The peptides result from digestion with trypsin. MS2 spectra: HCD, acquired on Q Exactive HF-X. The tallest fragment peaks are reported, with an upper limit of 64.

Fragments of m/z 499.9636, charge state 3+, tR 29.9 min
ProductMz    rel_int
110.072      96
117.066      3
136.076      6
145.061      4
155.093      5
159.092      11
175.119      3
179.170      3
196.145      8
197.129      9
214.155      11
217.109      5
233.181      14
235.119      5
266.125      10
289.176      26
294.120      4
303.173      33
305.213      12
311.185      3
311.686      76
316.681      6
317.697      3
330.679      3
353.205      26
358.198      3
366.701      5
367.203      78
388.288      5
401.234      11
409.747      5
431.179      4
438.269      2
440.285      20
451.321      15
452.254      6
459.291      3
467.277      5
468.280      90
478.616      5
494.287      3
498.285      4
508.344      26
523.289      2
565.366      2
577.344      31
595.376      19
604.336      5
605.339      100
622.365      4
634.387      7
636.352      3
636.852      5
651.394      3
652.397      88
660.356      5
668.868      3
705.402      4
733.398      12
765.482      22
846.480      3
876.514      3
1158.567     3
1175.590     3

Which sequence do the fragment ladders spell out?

Neutral precursor mass: 1496.869 Da, from m/z 499.9636 at charge 3+.

The y series goes from the C-terminus, and its starting value is water plus a proton (19.018):
y1 451.321: +432.303 = K(+304.21)
y2 508.344: +57.023 = G
y3 595.376: +87.032 = S
y4 652.397: +57.021 = G
y5 765.482: +113.085 = L/I
Beyond the last y ion, up to the whole peptide (MH+): 732.39 = an open gap

The b-ion series, read from the N-terminus, with a start of 1.007 (one proton):
b1 468.280: +467.273 = Y with the terminal +304.21
b2 605.339: +137.059 = H
b3 733.398: +128.059 = Q
b4 846.480: +113.082 = L/I

The peptide comes out as [TMTpro]-YHQIGSGK[TMTpro], calculated mass 1496.860 Da. The steps do not tell L from I, so the letters chosen there are not shown by the ladders.

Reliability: 0.99
Fragment ions:
ion	m/z
y1	451.321
y2	508.344
y3	595.376
y4	652.397
y5	765.482
b1	468.280
b2	605.339
b2²⁺	303.173
b3	733.398
b3²⁺	367.203
b4	846.480
b5²⁺	452.254
y4-H2O	634.387
y4-H2O²⁺	317.697
y6-NH3	876.514
y6-H2O²⁺	438.269
b3-H2O²⁺	358.198
a1	440.285
a2	577.344
a3	705.402
precursor-NH3³⁺	494.287
internal-GS-CO	117.066
internal-GS	145.061
internal-HQ	266.125
H immonium	110.072
Y immonium	136.076
intact tag	305.213